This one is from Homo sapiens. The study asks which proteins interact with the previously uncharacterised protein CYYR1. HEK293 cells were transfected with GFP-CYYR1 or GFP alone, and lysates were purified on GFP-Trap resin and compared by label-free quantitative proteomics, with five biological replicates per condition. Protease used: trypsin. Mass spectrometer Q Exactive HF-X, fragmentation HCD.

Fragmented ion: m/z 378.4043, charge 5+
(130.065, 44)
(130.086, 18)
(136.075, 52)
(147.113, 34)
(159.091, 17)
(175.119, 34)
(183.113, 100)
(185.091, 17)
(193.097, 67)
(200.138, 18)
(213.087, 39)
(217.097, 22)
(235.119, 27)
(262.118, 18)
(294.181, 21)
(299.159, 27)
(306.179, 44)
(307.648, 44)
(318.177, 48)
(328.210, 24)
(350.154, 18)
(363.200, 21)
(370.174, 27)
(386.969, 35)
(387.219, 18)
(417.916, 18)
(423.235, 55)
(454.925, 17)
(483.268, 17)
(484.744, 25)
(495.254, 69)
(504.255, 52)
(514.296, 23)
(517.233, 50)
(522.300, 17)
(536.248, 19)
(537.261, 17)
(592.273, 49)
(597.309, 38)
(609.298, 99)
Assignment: EVDPLRIPPHHPHTSR (very likely)
Molecular formula: C83H130N28O23; Theoretical neutral mass: 1886.9864 Da; Error: -0.7 ppm; Backbone bonds with an ion: 5 of 15; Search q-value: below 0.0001; Source protein: Proteasome inhibitor PI31 subunit (PSMF1, Q92530); Position in protein: 165-180; Residues the ladder does not order: E1-P4, L5-P8, P9-H11, P12-H13, T14-S15
Interpreted peaks:
ion	m/z
y5	597.309
y1	175.119
y5++	299.159
y8++	484.744
y3	363.200
y12+++	483.268